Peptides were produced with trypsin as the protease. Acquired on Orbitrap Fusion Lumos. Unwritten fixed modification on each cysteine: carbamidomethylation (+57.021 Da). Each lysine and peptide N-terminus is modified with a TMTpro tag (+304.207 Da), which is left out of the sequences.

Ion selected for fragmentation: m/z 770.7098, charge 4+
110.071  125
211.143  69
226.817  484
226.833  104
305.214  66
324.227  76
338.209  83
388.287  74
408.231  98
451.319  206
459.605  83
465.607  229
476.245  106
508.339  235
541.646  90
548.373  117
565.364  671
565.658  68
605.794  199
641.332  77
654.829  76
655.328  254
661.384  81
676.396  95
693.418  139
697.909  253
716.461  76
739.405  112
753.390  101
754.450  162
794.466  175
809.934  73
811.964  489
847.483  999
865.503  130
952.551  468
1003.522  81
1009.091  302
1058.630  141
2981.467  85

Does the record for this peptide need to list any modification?
No modifications to list.

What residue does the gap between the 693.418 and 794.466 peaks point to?
The spacing of 101.048 matches threonine (T), whose residue mass is 101.048.

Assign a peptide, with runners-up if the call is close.
GAVETAEKLDAPLIVVATQGGK [confident]

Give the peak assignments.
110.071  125 unassigned
211.143  69 int PL
226.817  484 unassigned
226.833  104 unassigned
305.214  66 intact tag
324.227  76 int PLI
338.209  83 unassigned
388.287  74 unassigned
408.231  98 unassigned
451.319  206 y1
459.605  83 unassigned
465.607  229 unassigned
476.245  106 unassigned
508.339  235 y2
541.646  90 unassigned
548.373  117 unassigned
565.364  671 y3
565.658  68 unassigned
605.794  199 unassigned
641.332  77 unassigned
654.829  76 unassigned
655.328  254 unassigned
661.384  81 b4
676.396  95 y4-NH3
693.418  139 y4
697.909  253 b8 2+
716.461  76 unassigned
739.405  112 unassigned
753.390  101 unassigned
754.450  162 b9 2+
794.466  175 y5
809.934  73 unassigned
811.964  489 b10 2+
847.483  999 b11 2+
865.503  130 y6
952.551  468 b13 2+
1003.522  81 unassigned
1009.091  302 b14 2+
1058.630  141 b15 2+
2981.467  85 unassigned